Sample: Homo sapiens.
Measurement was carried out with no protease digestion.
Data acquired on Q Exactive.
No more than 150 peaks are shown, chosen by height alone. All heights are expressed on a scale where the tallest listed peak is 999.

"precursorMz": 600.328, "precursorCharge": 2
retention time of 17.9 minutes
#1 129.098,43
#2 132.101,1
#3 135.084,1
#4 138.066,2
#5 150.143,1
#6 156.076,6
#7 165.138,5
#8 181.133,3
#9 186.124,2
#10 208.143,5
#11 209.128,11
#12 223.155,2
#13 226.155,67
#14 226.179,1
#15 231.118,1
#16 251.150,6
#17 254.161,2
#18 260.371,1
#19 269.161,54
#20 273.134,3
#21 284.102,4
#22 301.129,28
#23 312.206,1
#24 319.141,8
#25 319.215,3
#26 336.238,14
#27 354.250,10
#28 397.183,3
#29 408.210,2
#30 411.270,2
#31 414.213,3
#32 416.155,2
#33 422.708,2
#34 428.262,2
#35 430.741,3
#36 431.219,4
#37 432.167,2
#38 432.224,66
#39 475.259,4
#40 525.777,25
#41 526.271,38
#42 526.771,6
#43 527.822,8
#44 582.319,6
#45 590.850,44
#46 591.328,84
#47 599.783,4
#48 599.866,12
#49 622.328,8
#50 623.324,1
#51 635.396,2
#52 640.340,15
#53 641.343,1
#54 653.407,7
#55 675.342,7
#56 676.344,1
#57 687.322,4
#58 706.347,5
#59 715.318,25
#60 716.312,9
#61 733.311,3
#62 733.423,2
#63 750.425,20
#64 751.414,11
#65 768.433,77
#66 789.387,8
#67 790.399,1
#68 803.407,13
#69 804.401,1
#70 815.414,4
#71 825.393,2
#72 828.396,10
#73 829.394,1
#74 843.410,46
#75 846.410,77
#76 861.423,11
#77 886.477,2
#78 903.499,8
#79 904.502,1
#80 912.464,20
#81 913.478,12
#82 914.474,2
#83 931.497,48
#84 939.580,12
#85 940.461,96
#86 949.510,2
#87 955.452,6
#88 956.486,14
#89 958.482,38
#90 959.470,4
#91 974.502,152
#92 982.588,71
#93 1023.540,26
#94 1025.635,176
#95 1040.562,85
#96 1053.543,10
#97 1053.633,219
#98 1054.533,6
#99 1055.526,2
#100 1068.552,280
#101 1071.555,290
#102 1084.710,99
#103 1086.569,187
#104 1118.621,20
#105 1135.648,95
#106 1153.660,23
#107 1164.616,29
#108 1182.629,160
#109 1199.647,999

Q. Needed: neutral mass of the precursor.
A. 1198.641 Da, i.e. (m/z − 1.00728) × 2.

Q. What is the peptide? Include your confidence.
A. KPKGNKDYHL
Reliability: secure

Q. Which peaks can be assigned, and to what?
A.
- 132.101: y1
- 269.161: y2
- 432.224: y3
- 675.342: y5
- 789.387: y6
- 846.410: y7
- 974.502: y8
- 1071.555: y9
- 226.155: b2
- 354.250: b3
- 411.270: b4
- 653.407: b6
- 768.433: b7
- 931.497: b8
- 1068.552: b9
- 251.150: y2-H2O
- 414.213: y3-H2O
- 828.396: y7-H2O
- 956.486: y8-H2O
- 1053.543: y9-H2O
- 1054.533: y9-NH3
- 208.143: b2-H2O
- 209.128: b2-NH3
- 336.238: b3-H2O
- 635.396: b6-H2O
- 750.425: b7-H2O
- 751.414: b7-NH3
- 913.478: b8-H2O
- 525.777: b9-H2O²⁺
- 526.271: b9-NH3²⁺
- 903.499: a8
- 1040.562: a9
- 591.328: p-H2O²⁺
- 1199.647: p
- 416.155: internal DYH
- 428.262: internal KGNK
- 640.340: internal PKGNKD
- 526.771: b9-NH3²⁺+i
- 641.343: internal PKGNKD+i
- 676.344: y5+i
- 829.394: y7-H2O+i
- 904.502: a8+i
- 914.474: b8-H2O+i

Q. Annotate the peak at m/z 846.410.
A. The peak at m/z 846.410 is assigned to y7, which represents the last 7 residues (GNKDYHL), charge 1+.